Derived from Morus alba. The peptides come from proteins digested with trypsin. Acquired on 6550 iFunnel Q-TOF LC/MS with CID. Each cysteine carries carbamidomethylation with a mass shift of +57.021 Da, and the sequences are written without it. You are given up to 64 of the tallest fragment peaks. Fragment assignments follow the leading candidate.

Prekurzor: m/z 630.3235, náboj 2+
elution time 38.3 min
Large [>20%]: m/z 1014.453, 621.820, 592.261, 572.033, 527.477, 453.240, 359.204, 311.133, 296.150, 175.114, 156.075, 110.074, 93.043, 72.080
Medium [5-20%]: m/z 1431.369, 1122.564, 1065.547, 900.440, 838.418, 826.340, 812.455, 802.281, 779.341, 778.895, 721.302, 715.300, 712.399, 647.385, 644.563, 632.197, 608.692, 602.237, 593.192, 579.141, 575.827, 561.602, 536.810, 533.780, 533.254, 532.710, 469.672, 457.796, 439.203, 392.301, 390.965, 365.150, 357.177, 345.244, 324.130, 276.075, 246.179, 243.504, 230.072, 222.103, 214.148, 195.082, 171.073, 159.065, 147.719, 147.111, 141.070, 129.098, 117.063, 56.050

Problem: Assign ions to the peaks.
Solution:
- imm(V), 72.080
- imm(H), 110.074
- y1+, 147.111
- y2+, 246.179
- b3+, 324.130
- y3+, 345.244
- b6+, 715.300
- b7-H2O+, 826.340
- b9+, 1014.453
- y9+, 1065.547
- y10+, 1122.564

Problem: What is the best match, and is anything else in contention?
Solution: HGEIDYEAVVK
Match confidence: fairly high

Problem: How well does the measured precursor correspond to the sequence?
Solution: The theoretical m/z is 630.3170, which gives an error of +10.4 ppm.

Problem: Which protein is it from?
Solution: 26S protease regulatory subunit S10B-B-like protein (L484_000876, W9S5D2, Morus notabilis), residues 329 to 339 (other genes whose proteins hold it: 1).

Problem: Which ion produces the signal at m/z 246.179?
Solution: You are looking at y2+ at m/z 246.179, which corresponds to the last 2 residues (VK), charge 1+.

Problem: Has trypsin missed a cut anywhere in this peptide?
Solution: No missed sites.